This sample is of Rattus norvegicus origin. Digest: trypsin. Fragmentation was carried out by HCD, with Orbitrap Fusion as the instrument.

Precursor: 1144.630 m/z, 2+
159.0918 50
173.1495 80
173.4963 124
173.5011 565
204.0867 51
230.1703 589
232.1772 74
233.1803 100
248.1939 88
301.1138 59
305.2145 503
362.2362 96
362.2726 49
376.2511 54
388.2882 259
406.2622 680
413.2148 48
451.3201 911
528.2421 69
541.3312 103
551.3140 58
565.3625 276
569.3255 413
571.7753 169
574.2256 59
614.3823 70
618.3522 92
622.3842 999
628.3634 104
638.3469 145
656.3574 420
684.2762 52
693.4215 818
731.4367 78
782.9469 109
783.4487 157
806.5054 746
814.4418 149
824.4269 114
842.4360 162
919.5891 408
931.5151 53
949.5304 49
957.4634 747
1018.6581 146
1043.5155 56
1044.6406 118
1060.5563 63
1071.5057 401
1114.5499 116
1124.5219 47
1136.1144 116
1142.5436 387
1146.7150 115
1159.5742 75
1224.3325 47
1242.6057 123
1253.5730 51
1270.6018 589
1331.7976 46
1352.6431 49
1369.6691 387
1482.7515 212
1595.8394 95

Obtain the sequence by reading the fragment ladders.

The precursor has m/z 1144.630 and charge 2+, which gives a neutral mass of 2287.245 Da.

y ladder (C-terminus first), start = water + proton (19.018):
y1 451.3201: +432.3023 = K(+304.21)
y2 565.3625: +114.0424 = N
y3 622.3842: +57.0217 = G
y4 693.4215: +71.0373 = A
y5 806.5054: +113.0839 = L/I
y6 919.5891: +113.0837 = L/I
y7 1018.6581: +99.0690 = V
y8 1146.7150: +128.0569 = Q
y10 1331.7976: +185.0826 = a mass that would fit A + N, or G + Q
How far from the last y ion to MH+? 956.46 = an unassigned stretch

Take a proton (1.007) as the start and read the b series from the N-terminus:
b1 406.2622: +405.2549 = T with the terminal +304.21
b2 569.3255: +163.0633 = Y
b3 656.3574: +87.0319 = S
b4 842.4360: +186.0786 = W
b5 957.4634: +115.0274 = D
b6 1071.5057: +114.0423 = N
b7 1142.5436: +71.0379 = A
b8 1270.6018: +128.0582 = Q
b9 1369.6691: +99.0673 = V
b10 1482.7515: +113.0824 = L/I
b11 1595.8394: +113.0879 = L/I

Calculated mass 2287.246 Da; matched peptide (tmtpro)-TYSWDNAQVILAGNK(tmtpro). The masses do not tell L from I, so that choice is not read from the ladders.

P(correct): 0.99
Ions assigned: 451.3201 [y1]; 565.3625 [y2]; 622.3842 [y3]; 693.4215 [y4]; 806.5054 [y5]; 919.5891 [y6]; 1018.6581 [y7]; 1146.7150 [y8]; 1331.7976 [y10]; 406.2622 [b1]; 569.3255 [b2]; 656.3574 [b3]; 842.4360 [b4]; 957.4634 [b5]; 1071.5057 [b6]; 1142.5436 [b7]; 1270.6018 [b8]; 1369.6691 [b9]; 1482.7515 [b10]; 1595.8394 [b11]; 551.3140 [b2-H2O]; 638.3469 [b3-H2O]; 824.4269 [b4-H2O]; 1253.5730 [b8-NH3]; 1352.6431 [b9-NH3]; 541.3312 [a2]; 628.3634 [a3]; 814.4418 [a4]; 1043.5155 [a6]; 1114.5499 [a7]; 1242.6057 [a8]; 1136.1144 [prec-NH3 2+]; 301.1138 [internal DNA]; 413.2148 [internal NAQV]; 159.0918 [imm. W]; 305.2145 [tag ion]